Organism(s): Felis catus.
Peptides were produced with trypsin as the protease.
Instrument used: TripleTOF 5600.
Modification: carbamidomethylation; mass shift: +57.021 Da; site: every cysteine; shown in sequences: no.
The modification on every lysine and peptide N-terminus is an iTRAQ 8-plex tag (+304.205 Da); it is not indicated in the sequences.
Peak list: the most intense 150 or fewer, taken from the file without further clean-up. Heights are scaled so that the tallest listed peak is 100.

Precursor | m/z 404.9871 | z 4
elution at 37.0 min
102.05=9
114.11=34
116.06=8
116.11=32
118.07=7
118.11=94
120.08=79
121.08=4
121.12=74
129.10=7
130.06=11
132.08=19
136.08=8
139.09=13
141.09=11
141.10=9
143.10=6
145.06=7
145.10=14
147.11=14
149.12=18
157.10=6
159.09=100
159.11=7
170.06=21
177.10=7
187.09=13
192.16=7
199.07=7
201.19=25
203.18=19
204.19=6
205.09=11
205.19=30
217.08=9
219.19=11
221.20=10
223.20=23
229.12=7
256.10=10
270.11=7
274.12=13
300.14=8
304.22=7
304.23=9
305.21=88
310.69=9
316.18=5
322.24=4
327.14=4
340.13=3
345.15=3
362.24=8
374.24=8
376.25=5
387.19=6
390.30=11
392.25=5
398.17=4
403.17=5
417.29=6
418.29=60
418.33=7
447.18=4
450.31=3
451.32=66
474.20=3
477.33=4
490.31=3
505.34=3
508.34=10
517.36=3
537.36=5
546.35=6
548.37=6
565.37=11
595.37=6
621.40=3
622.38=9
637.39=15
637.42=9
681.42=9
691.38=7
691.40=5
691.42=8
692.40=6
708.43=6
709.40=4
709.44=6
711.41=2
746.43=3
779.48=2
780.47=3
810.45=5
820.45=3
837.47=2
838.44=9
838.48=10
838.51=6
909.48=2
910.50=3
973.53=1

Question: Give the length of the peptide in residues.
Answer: Length: 9 residues.

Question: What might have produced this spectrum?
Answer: IFGSEAAWK (99%)

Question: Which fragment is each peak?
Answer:
451.32  y1
637.39  y2
708.43  y3
779.48  y4
418.29  b1
565.37  b2
622.38  b3
709.40  b4
838.44  b5
909.48  b6
310.69  y2-NH3++
691.40  b4-H2O
820.45  b5-H2O
390.30  a1
537.36  a2
681.42  a4
102.05  immonium E
159.09  immonium W
305.21  tag ion
114.11  tag reporter
116.11  tag reporter
118.11  tag reporter
121.12  tag reporter

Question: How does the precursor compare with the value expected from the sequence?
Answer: Calculation gives m/z 404.9869, hence an error of +0.6 ppm.

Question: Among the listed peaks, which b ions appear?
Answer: b1, b2, b3, b4, b5 and b6.